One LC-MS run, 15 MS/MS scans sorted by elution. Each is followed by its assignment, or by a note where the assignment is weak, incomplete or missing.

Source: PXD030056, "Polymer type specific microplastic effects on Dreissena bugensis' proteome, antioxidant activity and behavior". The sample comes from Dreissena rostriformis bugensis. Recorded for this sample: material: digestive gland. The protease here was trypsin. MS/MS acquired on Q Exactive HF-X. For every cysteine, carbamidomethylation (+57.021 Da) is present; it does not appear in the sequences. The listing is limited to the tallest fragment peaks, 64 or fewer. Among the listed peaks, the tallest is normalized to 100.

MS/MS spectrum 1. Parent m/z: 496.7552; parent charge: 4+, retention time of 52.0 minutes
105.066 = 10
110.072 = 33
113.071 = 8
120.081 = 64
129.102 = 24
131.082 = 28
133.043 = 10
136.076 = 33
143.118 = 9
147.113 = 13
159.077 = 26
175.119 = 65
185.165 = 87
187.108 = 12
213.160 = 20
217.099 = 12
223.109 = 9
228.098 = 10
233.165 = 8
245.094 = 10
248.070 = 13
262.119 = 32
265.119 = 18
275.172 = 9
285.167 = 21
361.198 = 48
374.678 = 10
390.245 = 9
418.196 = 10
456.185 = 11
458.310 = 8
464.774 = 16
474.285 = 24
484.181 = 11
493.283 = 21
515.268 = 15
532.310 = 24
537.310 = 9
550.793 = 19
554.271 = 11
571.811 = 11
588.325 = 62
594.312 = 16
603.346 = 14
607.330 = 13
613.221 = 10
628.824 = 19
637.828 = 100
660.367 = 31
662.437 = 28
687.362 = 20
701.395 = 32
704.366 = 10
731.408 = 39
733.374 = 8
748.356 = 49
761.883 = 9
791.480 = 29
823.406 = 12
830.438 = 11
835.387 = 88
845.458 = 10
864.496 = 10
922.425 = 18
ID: NPIHN[Deamidated]GHALLMTDTHRR, probability 85%; or none of these, probability 15%
Calculated mass: 1982.9857 Da
Source protein: Uncharacterized protein (DPMN_027140, A0A9D4LU75)
Neutral mass: 1982.992 Da
What each peak is:
110.072: imm H
175.119: y1
285.167: y4++
515.268: y8++
571.811: y9++
607.330: y10++
704.366: y12++
761.883: y13++

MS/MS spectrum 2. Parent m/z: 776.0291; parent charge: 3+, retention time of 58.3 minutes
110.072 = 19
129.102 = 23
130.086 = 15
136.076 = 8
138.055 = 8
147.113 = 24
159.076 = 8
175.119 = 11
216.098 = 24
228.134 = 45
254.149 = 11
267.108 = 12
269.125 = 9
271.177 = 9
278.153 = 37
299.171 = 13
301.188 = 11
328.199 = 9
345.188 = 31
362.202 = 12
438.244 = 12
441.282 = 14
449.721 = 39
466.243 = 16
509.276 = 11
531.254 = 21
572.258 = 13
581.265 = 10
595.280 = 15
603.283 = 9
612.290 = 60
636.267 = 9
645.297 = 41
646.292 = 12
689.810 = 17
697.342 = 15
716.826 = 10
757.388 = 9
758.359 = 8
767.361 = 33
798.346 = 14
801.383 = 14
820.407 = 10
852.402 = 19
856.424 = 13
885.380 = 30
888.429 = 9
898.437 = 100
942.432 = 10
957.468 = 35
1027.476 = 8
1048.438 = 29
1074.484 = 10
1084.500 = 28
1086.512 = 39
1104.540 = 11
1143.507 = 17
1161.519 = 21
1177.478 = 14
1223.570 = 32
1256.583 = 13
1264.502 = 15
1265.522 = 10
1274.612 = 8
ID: SAGIHETTYNSIM[Oxidation]KCDVDIR, probability 90%
Calculated mass: 2325.0729 Da
Neutral mass: 2325.065 Da
Cleavage: one end was not made by the enzyme
What each peak is:
110.072: imm H
136.076: imm Y
159.076: b2
175.119: y1
216.098: b3
271.177: y2-NH3
438.244: a5
466.243: b5
572.258: b11-H2O++
581.265: b11++
595.280: b6
888.429: y7-NH3
942.432: b9-H2O
1074.484: b10
1084.500: y18++
1143.507: b11-H2O
1161.519: b11
1256.583: b12-H2O
1274.612: b12

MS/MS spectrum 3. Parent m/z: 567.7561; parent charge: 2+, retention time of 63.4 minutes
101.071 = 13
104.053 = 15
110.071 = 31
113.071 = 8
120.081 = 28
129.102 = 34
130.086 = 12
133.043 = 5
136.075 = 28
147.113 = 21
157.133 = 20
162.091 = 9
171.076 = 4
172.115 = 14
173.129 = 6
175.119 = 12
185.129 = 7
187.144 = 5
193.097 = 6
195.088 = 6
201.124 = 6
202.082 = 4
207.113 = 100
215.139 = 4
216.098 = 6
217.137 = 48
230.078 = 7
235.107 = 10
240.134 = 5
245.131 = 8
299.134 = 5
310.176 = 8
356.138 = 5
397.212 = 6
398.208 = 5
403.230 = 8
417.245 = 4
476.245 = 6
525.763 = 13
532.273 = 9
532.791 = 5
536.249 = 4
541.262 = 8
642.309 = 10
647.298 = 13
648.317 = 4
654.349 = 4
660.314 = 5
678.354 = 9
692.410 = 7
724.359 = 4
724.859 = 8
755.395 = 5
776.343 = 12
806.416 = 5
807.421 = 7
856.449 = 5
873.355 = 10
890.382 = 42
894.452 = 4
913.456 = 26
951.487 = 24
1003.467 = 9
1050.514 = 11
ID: MLNEDELRD, probability 99%
Calculated mass: 1133.5023 Da
Source protein: Uncharacterized protein (DPMN_059123, A0A9D4C3D2)
Neutral mass: 1133.498 Da
Cleavage: one end was not made by the enzyme
What each peak is:
104.053: imm M
217.137: a2
245.131: b2
403.230: y3
532.273: y4
647.298: y5
776.343: y6
873.355: y7-NH3
890.382: y7
1003.467: y8

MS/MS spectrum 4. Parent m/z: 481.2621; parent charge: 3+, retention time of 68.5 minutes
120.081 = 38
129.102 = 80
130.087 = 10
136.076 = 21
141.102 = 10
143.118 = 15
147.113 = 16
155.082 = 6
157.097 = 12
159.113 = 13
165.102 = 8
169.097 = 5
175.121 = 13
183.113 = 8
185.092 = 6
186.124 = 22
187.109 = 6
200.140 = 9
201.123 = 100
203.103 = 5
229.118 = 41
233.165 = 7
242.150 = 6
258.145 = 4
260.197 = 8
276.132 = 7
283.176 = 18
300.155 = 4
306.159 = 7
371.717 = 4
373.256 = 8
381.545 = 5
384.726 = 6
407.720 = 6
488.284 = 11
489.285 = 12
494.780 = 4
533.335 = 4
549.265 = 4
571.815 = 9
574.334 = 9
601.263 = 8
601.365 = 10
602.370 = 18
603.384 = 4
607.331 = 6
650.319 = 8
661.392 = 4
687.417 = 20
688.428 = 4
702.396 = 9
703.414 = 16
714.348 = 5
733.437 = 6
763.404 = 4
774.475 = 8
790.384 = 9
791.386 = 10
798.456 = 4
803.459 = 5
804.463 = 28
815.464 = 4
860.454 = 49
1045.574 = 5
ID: not identified
Neutral mass: 1440.764 Da

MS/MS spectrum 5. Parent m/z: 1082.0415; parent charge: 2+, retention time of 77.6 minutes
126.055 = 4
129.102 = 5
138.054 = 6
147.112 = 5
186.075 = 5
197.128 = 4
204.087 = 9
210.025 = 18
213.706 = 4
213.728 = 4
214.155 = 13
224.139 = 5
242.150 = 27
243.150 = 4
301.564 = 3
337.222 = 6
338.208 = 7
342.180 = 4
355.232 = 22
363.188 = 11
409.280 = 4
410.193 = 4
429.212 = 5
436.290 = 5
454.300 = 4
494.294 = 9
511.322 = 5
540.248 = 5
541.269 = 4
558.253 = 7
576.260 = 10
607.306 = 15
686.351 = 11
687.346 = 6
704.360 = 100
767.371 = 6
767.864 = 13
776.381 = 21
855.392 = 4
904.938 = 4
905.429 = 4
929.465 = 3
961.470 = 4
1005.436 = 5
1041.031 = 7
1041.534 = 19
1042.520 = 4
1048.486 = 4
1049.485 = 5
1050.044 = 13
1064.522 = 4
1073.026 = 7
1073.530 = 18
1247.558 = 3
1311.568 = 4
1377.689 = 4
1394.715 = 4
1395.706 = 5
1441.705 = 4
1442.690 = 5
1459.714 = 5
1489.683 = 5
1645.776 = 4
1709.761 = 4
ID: QLIVGVN[Deamidated]KM[Oxidation]DNTEPPFSEK, probability 65%; or QLIVGVNKM[Oxidation]DN[Deamidated]TEPPFSEK, probability 30%
Same sequence; the site is what is uncertain.
Neutral mass: 2162.068 Da
What each peak is (first sequence):
129.102: y1-H2O
147.112: y1
214.155: a2
224.139: b2-H2O
242.150: b2
337.222: b3-H2O
338.208: b3-NH3
342.180: PPF internal
355.232: b3
363.188: y3
429.212: PPFS internal
436.290: b4-H2O
454.300: b4
494.294: b5-NH3
511.322: b5
558.253: PPFSE internal
607.306: y5
686.351: y6-H2O
687.346: y6-NH3
704.360: y6
855.392: y15++
929.465: y17-CH4SO++
961.470: y17++
1048.486: y9
1049.485: y9 13C
1073.026: parent-H2O++
1073.530: parent-NH3++
1395.706: b13-CH4SO
1441.705: b13-H2O
1442.690: b13-NH3
1459.714: b13
1489.683: y13-CH4SO
1645.776: y15-CH4SO
1709.761: y15

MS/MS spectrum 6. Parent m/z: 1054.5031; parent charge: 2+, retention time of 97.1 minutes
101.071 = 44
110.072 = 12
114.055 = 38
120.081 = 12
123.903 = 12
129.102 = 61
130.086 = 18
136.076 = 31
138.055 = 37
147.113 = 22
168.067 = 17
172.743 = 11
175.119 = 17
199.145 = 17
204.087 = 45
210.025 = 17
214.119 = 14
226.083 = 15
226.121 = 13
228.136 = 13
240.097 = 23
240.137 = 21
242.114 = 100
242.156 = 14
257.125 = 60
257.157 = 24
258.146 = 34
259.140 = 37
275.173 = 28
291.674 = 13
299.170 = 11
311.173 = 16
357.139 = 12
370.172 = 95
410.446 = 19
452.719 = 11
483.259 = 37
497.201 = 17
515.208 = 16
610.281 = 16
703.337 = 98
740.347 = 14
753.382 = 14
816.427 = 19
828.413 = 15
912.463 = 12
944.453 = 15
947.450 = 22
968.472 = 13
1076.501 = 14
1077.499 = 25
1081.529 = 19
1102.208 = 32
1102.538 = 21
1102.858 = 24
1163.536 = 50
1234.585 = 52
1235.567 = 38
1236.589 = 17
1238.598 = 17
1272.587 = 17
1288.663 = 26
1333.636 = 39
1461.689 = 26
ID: ESTGASIQVASEMLPNSTER at M+1, probability 90%
Calculated mass: 2105.9899 Da
Source protein: K Homology domain-containing protein (DPMN_127848, A0A9D4GYC4)
Neutral mass: 2106.992 Da (M+1 peak)
What each peak is:
101.071: imm Q
175.119: y1
258.146: VAS internal
299.170: QVA internal
357.139: b4-H2O
515.208: b6-H2O
703.337: y6
816.427: y7
944.453: b10
947.450: y8
1076.501: y9
1077.499: y9 13C
1163.536: y10
1234.585: y11
1333.636: y12
1461.689: y13

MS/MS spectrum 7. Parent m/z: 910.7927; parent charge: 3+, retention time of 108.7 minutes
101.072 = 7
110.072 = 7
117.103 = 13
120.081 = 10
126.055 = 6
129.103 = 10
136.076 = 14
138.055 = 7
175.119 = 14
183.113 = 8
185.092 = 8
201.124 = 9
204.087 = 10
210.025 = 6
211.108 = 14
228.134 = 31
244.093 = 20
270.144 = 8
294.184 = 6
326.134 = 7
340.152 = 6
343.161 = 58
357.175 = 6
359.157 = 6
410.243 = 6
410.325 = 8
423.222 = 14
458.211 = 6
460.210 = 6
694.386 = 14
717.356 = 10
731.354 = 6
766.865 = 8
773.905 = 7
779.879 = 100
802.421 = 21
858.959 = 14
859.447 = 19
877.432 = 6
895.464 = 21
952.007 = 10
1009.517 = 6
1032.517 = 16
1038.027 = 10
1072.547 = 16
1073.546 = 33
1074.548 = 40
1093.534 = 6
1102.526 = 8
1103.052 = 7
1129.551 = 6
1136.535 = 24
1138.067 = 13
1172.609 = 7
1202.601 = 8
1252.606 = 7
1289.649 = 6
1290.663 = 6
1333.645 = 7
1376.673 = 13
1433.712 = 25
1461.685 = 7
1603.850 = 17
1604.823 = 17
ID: no peptide assigned
Neutral mass: 2729.356 Da

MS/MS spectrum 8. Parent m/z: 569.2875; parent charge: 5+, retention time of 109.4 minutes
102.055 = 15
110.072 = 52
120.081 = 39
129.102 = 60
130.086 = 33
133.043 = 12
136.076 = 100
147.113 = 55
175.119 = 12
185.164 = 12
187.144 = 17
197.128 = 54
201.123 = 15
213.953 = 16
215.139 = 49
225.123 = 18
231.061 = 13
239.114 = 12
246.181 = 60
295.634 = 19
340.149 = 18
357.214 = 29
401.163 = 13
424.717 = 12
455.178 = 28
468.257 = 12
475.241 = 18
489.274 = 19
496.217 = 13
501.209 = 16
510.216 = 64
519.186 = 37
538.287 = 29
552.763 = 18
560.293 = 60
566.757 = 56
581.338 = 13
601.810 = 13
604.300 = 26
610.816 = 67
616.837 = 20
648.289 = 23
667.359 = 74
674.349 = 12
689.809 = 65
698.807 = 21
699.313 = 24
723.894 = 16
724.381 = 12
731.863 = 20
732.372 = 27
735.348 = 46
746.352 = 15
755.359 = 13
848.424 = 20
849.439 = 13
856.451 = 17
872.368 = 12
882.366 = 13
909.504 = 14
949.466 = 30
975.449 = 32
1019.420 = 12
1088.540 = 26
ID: CKDDVYTHLYTLIVKPDNT[Formyl]YEVK, probability 85%; or none of these, probability 15%
Calculated mass: 2841.3895 Da
Source protein: Calreticulin (DPMN_030533, A0A9D4RI67)
Neutral mass: 2841.401 Da
What each peak is:
102.055: imm E
110.072: imm H
129.102: y1-H2O
130.086: y1-NH3
133.043: a1
136.076: imm Y
147.113: y1
187.144: TL-CO internal
197.128: TL-H2O internal
215.139: TL internal
231.061: DD internal
239.114: TH internal
246.181: y2
357.214: y3-H2O
501.209: b8-H2O++
510.216: b8++
519.186: b4
538.287: y4
552.763: y9-NH3++
566.757: b9++
601.810: y10-H2O++
610.816: y10++
648.289: b10++
667.359: y11++
689.809: b11-H2O++
698.807: b11++
699.313: b11++ 13C
723.894: y12++
746.352: b12-H2O++
755.359: b12++
882.366: b7
975.449: y8-H2O
1019.420: b8
1088.540: b18++

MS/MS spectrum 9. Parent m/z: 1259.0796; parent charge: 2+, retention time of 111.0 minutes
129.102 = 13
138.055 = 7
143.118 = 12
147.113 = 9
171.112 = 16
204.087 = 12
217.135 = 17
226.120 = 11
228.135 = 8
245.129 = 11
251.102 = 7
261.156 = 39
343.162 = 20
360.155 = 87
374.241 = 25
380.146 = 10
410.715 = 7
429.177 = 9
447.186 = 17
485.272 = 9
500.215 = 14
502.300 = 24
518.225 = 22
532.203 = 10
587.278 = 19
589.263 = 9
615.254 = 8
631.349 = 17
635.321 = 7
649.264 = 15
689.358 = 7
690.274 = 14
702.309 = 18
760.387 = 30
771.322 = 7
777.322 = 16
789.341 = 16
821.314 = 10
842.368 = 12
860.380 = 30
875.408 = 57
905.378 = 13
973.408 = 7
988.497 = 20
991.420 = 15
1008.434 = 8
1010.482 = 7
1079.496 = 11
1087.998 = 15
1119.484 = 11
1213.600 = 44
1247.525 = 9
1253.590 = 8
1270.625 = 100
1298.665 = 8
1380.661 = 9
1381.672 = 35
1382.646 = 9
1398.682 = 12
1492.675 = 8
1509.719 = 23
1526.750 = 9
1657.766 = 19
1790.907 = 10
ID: not identified
Neutral mass: 2516.145 Da

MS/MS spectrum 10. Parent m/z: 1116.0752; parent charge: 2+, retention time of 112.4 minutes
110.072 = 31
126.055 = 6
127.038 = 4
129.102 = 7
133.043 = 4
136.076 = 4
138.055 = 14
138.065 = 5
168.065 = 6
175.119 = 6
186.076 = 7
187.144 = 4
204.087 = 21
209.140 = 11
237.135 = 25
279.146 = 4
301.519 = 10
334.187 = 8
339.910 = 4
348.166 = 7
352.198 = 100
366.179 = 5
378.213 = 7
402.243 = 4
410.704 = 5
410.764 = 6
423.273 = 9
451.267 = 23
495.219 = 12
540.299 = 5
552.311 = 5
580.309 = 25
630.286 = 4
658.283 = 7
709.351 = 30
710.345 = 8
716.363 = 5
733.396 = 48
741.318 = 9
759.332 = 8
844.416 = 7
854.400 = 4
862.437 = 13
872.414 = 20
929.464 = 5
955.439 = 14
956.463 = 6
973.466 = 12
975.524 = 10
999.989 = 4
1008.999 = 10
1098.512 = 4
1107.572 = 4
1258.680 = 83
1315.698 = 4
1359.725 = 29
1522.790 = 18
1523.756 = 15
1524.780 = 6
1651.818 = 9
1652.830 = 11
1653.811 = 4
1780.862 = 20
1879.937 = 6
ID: no confident match
Neutral mass: 2230.136 Da

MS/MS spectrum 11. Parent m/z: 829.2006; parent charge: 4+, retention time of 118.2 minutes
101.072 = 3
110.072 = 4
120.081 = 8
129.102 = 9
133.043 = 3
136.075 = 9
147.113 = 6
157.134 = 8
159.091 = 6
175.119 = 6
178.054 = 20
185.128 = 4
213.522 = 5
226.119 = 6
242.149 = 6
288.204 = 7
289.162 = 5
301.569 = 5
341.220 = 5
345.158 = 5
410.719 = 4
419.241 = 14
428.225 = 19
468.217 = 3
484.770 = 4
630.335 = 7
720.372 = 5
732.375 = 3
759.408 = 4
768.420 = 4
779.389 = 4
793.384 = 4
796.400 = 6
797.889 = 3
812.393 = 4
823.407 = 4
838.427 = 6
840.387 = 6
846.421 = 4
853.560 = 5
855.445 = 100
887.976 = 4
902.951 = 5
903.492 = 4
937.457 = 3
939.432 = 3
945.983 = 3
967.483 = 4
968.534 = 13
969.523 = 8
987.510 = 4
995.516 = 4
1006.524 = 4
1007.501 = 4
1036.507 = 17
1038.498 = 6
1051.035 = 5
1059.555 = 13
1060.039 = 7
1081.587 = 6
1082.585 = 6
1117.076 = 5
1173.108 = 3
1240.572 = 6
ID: AICIMNHPVPNTKDVLSVQIIIPQNQVNR at M+2, probability 98%
Calculated mass: 3310.7642 Da
Source protein: Rab GDP dissociation inhibitor (DPMN_121140, A0A9D4GSZ6)
Neutral mass: 3312.773 Da (M+2 peak)
What each peak is:
101.072: imm Q
110.072: imm H
133.043: imm C(cam)
157.134: a2
175.119: y1
185.128: b2
226.119: PQ internal
242.149: QI internal
289.162: y2
341.220: VQI internal
345.158: b3
428.225: y7++
484.770: y8++
630.335: y5
796.400: b14++
812.393: a7
838.427: y7-NH3
840.387: b7
855.445: y7
945.983: b17++
968.534: y8
995.516: b18++
1036.507: b9
1051.035: b19-NH3++
1059.555: b19++

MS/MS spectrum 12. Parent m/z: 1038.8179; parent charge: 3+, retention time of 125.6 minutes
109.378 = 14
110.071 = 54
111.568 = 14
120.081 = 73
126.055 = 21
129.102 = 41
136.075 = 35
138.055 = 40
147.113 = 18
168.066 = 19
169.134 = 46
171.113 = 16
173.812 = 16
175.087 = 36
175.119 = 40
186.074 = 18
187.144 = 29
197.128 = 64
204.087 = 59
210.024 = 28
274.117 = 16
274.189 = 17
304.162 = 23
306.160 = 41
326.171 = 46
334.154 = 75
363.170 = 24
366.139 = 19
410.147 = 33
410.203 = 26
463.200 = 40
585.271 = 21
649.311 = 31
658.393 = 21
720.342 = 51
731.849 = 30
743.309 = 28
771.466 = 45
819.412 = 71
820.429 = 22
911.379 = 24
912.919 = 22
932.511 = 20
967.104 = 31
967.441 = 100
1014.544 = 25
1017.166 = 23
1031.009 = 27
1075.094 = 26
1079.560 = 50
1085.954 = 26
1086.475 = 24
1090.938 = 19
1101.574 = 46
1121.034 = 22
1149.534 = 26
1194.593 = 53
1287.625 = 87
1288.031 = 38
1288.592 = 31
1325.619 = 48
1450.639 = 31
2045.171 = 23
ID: LTPVEFEKDDDTNFHMDFIVACSNLR at M+1, probability 85%; or none of these, probability 15%
Calculated mass: 3112.4270 Da
Source protein: E1 ubiquitin-activating enzyme (DPMN_121144, A0A9D4JP70)
Neutral mass: 3113.432 Da (M+1 peak)
What each peak is:
110.071: imm H
120.081: imm F
175.119: y1
187.144: a2
197.128: b2-H2O
326.171: PVE internal
410.203: y7++
649.311: y5
720.342: y6
731.849: y12++
819.412: y7
912.919: y15++
932.511: y8
967.104: y24+++
967.441: y24+++ 13C
1079.560: y9
1149.534: y19++
1194.593: y10
1325.619: y11

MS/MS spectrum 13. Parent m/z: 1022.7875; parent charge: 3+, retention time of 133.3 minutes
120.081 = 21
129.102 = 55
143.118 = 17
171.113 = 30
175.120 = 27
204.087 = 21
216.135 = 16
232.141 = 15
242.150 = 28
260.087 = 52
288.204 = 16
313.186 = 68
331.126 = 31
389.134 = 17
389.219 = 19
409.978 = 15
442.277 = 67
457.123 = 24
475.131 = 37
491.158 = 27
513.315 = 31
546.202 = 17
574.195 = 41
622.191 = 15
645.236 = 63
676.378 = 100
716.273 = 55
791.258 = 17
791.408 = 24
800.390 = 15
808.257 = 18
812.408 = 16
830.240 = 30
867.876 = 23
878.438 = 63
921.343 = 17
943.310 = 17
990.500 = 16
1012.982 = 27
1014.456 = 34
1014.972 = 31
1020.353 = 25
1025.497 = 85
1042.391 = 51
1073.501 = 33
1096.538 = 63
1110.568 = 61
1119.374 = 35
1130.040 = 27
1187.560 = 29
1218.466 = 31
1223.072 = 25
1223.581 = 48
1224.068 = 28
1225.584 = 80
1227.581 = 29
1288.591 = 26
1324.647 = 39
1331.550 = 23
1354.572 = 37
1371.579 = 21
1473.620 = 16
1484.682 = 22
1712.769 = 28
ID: not identified
Neutral mass: 3065.341 Da

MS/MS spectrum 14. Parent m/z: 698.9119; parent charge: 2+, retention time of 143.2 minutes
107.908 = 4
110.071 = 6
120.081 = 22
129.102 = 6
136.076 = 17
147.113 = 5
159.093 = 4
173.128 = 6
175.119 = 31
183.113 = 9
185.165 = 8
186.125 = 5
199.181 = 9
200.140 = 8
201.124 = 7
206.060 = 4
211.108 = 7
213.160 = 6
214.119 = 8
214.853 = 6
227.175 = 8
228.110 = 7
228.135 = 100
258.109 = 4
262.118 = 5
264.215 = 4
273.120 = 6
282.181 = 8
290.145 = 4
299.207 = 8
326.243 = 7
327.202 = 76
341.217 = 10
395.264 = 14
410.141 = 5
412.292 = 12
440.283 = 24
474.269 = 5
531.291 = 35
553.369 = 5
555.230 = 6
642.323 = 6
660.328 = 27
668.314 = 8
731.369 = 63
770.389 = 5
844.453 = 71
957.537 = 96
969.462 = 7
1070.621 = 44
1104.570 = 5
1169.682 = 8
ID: not identified
Neutral mass: 1395.809 Da

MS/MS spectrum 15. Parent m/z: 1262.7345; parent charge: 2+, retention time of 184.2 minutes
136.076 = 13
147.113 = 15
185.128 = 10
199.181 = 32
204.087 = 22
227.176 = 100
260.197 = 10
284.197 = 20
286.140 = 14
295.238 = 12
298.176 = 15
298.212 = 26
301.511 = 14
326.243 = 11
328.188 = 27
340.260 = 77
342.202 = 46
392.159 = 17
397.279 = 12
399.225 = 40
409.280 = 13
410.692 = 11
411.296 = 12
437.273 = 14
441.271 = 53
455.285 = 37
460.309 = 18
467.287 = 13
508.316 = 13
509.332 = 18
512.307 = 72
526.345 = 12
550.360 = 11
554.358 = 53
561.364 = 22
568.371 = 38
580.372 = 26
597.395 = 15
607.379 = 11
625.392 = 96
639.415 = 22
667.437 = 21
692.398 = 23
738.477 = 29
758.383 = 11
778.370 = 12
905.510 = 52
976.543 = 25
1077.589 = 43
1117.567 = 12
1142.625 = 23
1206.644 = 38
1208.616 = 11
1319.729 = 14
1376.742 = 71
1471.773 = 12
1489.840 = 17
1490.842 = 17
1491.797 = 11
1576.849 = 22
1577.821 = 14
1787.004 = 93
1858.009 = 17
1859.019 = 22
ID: LLLLDVAPLSLGIETAGGVMTSLIK, probability 98%
Calculated mass: 2523.4597 Da
Source protein: Heat shock protein 70 (DPMN_076441, A0A9D3YM93)
Neutral mass: 2523.454 Da
Cleavage: one end was not made by the enzyme
What each peak is:
147.113: y1
199.181: a2
227.176: b2
260.197: y2
284.197: LGI internal
286.140: DVA internal
298.176: PLS internal
328.188: LDV internal
340.260: b3
342.202: LLD internal
399.225: LDVA internal
441.271: LLDV internal
455.285: LLLD internal
460.309: y4
550.360: b5-H2O
561.364: y5
568.371: b5
667.437: b6
692.398: y6
738.477: b7
905.510: y9
976.543: y10
1077.589: y11
1206.644: y12
1319.729: y13
1376.742: y14
1489.840: y15
1490.842: y15 13C
1576.849: y16
1787.004: y18
1858.009: y19
1859.019: y19 13C